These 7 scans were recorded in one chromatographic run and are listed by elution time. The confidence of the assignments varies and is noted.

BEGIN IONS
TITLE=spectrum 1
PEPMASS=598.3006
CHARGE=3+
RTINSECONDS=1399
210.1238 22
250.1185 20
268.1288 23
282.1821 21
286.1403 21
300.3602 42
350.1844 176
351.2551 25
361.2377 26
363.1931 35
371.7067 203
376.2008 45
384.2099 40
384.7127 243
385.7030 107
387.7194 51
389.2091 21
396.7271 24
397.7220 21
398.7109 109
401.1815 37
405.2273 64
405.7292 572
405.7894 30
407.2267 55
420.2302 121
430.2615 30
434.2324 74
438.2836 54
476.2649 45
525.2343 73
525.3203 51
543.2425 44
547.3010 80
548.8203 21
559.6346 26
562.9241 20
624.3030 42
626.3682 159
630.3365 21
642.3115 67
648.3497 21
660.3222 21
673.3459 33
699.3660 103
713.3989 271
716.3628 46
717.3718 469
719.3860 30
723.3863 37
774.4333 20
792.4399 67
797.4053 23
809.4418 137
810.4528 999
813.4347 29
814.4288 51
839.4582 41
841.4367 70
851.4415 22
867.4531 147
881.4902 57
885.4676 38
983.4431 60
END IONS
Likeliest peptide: K[Label:2H(4)]EVDATS[Phospho]PAPSTSSTVK[Label:2H(4)] (prob. 0.95)
Formula: C71H114[2H]8N19O32P | Theoretical neutral mass: 1791.8743 Da
Explained peaks:
286.14  internal VDA
351.26  y3
361.24  b3
396.73  y8-H2O++
405.73  y8++
438.28  y4
476.26  b4
525.32  y5
547.30  b5
626.37  y6
630.34  b6-H2O
648.35  b6
713.40  y7
717.37  b7-H3PO4
792.44  y8-H2O
810.45  y8
814.43  b8-H3PO4
881.49  y9
885.47  b9-H3PO4
983.44  b9

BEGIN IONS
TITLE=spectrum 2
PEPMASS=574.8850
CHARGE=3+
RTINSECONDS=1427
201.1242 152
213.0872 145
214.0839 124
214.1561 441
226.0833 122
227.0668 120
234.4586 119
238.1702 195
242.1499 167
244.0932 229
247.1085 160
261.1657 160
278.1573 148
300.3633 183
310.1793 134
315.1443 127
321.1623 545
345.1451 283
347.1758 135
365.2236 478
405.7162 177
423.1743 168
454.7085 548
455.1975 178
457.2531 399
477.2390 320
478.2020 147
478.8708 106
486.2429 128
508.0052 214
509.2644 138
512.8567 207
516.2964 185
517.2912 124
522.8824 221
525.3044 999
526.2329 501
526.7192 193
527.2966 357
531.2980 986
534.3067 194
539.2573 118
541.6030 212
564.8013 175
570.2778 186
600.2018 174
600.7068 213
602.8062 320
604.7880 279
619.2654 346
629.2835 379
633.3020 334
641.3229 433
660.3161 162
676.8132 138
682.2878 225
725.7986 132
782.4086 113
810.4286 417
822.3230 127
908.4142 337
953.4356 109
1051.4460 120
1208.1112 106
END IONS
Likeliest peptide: SSSGS[Phospho]WGNGGHPS[Phospho]PSR[Label:13C(6)] (prob. 0.45); alternatively SSS[Phospho]GSWGNGGHPS[Phospho]PSR[Label:13C(6)] (prob. 0.25); alternatively S[Phospho]SSGSWGNGGHPS[Phospho]PSR[Label:13C(6)] (prob. 0.10); alternatively SS[Phospho]SGSWGNGGHPS[Phospho]PSR[Label:13C(6)] (prob. 0.10)
These differ only in where the modification sits.
Explained peaks (top candidate):
244.09  b3-H2O
315.14  y5++
365.22  y3
477.24  y10-H3PO4++
526.23  y10++
531.30  y5-H3PO4
570.28  y11-H3PO4++
619.27  y11++
629.28  y5
682.29  y13-H3PO4++
725.80  y14-H3PO4++
782.41  y8-H3PO4
1051.45  y10

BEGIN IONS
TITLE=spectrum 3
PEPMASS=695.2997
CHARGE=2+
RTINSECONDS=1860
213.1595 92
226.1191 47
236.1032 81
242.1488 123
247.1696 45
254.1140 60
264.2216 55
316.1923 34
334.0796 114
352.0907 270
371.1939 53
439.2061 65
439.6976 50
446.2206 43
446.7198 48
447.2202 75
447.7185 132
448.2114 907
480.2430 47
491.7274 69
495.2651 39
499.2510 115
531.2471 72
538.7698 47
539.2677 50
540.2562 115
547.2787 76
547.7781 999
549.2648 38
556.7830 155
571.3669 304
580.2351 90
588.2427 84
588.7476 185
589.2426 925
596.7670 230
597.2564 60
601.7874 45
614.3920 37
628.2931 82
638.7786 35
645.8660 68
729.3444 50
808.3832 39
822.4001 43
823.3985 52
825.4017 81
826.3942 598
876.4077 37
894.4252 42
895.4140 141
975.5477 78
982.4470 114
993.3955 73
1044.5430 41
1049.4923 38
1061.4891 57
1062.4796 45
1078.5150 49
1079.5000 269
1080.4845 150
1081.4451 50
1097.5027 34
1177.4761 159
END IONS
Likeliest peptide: APQTS[Phospho]SS[Phospho]PPPVR[Label:13C(6)] (prob. 0.35); alternatively APQTS[Phospho]S[Phospho]SPPPVR[Label:13C(6)] (prob. 0.20); alternatively APQT[Phospho]SSS[Phospho]PPPVR[Label:13C(6)] (prob. 0.10); alternatively something unlisted (prob. 0.35)
These differ only in where the modification sits.
Explained peaks (top candidate):
447.72  y8-H3PO4++
571.37  y5
808.38  y7-NH3
825.40  y7
894.43  y8-H3PO4

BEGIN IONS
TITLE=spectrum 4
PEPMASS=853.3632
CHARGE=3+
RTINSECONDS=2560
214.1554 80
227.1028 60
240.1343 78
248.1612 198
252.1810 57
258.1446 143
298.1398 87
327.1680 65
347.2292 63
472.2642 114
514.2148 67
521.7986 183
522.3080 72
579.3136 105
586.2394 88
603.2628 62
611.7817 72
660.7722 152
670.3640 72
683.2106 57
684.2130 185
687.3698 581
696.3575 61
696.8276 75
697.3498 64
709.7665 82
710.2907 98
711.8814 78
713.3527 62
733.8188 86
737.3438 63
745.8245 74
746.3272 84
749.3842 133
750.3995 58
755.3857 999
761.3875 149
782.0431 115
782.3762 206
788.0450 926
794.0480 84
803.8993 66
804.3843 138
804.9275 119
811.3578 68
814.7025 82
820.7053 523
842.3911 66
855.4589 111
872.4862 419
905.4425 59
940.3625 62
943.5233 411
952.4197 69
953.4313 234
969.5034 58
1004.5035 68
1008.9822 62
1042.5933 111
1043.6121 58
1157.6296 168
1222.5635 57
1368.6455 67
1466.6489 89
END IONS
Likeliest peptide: KES[Phospho]KEEET[Phospho]S[Phospho]IDVAGKPNEVTK (prob. 0.95)
Formula: C97H167N26O48P3 | Theoretical neutral mass: 2557.0639 Da
Explained peaks:
240.13  b2-H2O
248.16  y2
258.14  b2
327.17  b3-H3PO4
347.23  y3
472.26  y9++
521.80  y10++
579.31  y11++
670.36  y13-H3PO4++
687.37  y6
709.77  b11-H3PO4++
713.35  b6-H3PO4
820.71  precursor-H3PO4+++
842.39  b7-H3PO4
855.46  y8-NH3
872.49  y8
940.36  b7
943.52  y9
1042.59  y10
1157.63  y11

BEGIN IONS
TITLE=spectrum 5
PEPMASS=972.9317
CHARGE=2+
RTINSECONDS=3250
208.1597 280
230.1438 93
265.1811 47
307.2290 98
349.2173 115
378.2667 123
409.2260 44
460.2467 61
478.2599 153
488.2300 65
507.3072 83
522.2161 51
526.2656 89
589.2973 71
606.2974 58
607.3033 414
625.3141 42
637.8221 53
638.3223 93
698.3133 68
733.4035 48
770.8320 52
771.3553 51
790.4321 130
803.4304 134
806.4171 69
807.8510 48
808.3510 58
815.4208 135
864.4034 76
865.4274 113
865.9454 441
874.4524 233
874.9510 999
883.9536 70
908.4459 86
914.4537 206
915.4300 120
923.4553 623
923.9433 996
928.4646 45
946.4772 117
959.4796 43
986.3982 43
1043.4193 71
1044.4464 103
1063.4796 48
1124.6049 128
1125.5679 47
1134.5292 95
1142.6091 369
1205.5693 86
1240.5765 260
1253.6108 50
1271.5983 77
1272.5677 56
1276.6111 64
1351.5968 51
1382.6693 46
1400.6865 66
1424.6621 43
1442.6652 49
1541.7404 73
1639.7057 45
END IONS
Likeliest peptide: FS[Phospho]K[Label:2H(4)]EEPVSS[Phospho]GPEEAVGK[Label:2H(4)] (prob. 0.55); alternatively FS[Phospho]K[Label:2H(4)]EEPVS[Phospho]SGPEEAVGK[Label:2H(4)] (prob. 0.40)
These differ only in where the modification sits.
Explained peaks (top candidate):
208.16  y2
307.23  y3
349.22  b3-H3PO4
378.27  y4
478.26  b4-H3PO4
507.31  y5
607.30  b5-H3PO4
733.40  y7
770.83  b14-H3PO4++
790.43  y8
803.43  b7-H3PO4
923.94  precursor-H3PO4++
946.48  y10-H3PO4
1044.45  y10
1142.61  y12-H3PO4
1240.58  y12
1351.60  y13-H2O
1400.69  y14-H3PO4
1639.71  b15-H3PO4

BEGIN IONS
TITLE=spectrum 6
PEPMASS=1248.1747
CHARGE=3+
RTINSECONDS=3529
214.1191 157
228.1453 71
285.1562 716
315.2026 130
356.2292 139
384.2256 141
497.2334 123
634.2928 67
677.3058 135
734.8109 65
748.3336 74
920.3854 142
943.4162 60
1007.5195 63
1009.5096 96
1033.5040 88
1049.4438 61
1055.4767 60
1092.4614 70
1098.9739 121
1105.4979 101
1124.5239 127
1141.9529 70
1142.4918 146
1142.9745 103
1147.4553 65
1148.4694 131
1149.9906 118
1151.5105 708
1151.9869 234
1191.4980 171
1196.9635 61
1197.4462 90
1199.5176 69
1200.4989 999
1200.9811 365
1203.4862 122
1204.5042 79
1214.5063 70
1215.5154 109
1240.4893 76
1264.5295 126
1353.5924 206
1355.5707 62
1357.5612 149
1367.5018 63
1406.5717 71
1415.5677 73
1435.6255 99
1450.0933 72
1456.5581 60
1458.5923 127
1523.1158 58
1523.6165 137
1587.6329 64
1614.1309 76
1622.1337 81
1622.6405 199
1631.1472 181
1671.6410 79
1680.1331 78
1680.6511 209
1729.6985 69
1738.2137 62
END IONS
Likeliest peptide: AVNVSEESDWTENS[Phospho]FQGGQEDGGDDK[Label:2H(4)]ENHGEC[Carbamidomethyl]K[Label:2H(4)] (prob. 0.85); alternatively AVNVSEESDWT[Phospho]ENSFQGGQEDGGDDK[Label:2H(4)]ENHGEC[Carbamidomethyl]K[Label:2H(4)] (prob. 0.10)
These differ only in where the modification sits.
Formula: C147H209[2H]8N44O67PS | Theoretical neutral mass: 3741.4886 Da
Explained peaks (top candidate):
214.12  internal VN
285.16  b3
356.23  a4
384.23  b4
497.23  y4
634.29  y5
677.31  y12++
734.81  y13++
748.33  y6
920.39  y17++
1009.51  y8
1049.44  y19-NH3++
1092.46  y20-H3PO4++
1124.52  y9
1200.50  b11-H2O
1215.52  precursor-H3PO4+++
1264.53  y23-H3PO4++
1353.59  y12
1357.56  y24-H3PO4++
1406.57  y24++
1458.59  y26-H3PO4++
1523.12  y27-H3PO4++
1523.62  y27-H3PO4++ M+1
1587.63  y28-H3PO4++
1631.15  y29-H3PO4++
1671.64  y29-NH3++
1680.13  y29++
1729.70  y30++

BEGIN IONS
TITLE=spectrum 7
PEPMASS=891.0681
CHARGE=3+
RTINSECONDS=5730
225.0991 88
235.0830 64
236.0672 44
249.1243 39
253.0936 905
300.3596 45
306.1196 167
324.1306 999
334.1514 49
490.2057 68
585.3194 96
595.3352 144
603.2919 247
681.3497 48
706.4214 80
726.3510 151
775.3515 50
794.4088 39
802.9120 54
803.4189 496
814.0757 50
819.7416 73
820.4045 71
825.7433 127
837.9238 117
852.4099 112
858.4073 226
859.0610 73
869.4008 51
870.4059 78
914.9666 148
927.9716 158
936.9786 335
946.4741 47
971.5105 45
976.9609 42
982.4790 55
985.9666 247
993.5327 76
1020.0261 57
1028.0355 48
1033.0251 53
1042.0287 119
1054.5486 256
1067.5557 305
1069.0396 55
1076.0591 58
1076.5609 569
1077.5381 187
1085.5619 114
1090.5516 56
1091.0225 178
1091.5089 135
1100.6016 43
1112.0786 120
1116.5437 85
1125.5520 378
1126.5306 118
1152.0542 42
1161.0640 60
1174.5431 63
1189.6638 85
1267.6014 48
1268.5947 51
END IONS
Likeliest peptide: DHAPS[Phospho]IPTS[Phospho]PFGDSLESSTELR[Label:13C(6)]R[Label:13C(6)] (prob. 0.90)
Formula: C94[13C]12H169N31O45P2 | Theoretical neutral mass: 2670.1767 Da
Explained peaks:
225.10  a2
235.08  b2-H2O
253.09  b2
306.12  b3-H2O
324.13  b3
490.21  b5-H3PO4
595.34  y10++
603.29  b6-H3PO4
681.35  y12++
794.41  y14-H2O++
803.42  y14++
837.92  y15-H3PO4++
858.41  precursor-H3PO4+++
936.98  y17-H3PO4++
976.96  y17-H2O++
985.97  y17++
993.53  y18-H3PO4++
1125.55  y20-H3PO4++
1161.06  y21-H3PO4++
1174.54  y20++
1189.66  y10

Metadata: Source organism: Homo sapiens. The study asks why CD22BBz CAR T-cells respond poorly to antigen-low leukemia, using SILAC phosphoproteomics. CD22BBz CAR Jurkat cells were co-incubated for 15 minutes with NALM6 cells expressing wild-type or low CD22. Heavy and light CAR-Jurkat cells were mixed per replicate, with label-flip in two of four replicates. Sample details: strain: Jurkat (CD22BBz CAR clone) co-incubated with NALM6; material: cells; time: 15 min co-incubation; extract: phosphopeptides (TiO2 and Fe-NTA enrichment); fraction: high pH fraction 6. Cleavage enzyme: trypsin. For these measurements the instrument was Q Exactive HF-X and fragmentation was done by HCD.